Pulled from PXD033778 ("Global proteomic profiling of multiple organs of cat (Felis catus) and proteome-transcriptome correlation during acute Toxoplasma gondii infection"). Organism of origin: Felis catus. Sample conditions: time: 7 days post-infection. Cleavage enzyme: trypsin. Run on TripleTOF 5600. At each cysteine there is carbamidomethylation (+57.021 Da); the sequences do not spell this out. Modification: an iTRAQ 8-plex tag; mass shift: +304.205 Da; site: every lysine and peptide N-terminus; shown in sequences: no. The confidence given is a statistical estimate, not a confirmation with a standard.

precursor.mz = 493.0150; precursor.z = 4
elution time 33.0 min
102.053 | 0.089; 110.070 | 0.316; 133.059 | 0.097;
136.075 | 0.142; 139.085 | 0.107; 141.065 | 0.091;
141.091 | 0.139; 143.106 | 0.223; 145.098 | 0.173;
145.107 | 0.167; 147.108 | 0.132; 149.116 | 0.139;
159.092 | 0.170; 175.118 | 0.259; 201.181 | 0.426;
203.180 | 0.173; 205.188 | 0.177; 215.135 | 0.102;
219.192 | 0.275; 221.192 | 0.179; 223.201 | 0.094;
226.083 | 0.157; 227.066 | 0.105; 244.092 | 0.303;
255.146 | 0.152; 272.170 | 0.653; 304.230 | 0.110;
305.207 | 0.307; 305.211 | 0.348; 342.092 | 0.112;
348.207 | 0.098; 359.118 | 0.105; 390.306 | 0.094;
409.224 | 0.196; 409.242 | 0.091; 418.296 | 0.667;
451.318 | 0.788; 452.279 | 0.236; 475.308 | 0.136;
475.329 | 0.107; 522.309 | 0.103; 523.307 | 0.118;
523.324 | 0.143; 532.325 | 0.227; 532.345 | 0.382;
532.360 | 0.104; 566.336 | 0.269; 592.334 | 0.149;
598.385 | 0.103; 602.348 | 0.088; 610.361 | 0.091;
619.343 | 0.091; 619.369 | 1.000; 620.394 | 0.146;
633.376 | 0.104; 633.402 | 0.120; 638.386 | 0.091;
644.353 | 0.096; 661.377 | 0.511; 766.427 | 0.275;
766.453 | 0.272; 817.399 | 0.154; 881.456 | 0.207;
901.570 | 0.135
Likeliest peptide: LNELADQDFPLHPR, high, 99%
Formula: C81[13C]7H137N24[15N]O26 | Monoisotopic mass: 1968.0372 Da | Precursor error: -3.2 ppm | Share of listed intensity explained: 42% | Bond coverage: 10 of 13 | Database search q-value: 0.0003 | Protein: Tripartite motif-containing protein 2 (TRIM2, A0ABI7ZAH0) | Residues: 281-294 | Species: Felis catus | Neutral mass: 1968.031 Da | Residues the ladder does not order: L4-Q7
Ion assignments: 102.053 -> E immonium | 110.070 -> H immonium | 175.118 -> y1 | 255.146 -> y2-NH3 | 272.170 -> y2 | 305.211 -> whole tag | 359.118 -> internal DQD | 390.306 -> a1 | 409.224 -> y3 | 418.296 -> b1 | 522.309 -> y4 | 532.345 -> b2 | 602.348 -> y5-NH3 | 619.369 -> y5 | 633.376 -> a3 | 644.353 -> b3-NH3 | 661.377 -> b3 | 766.427 -> y6 | 881.456 -> y7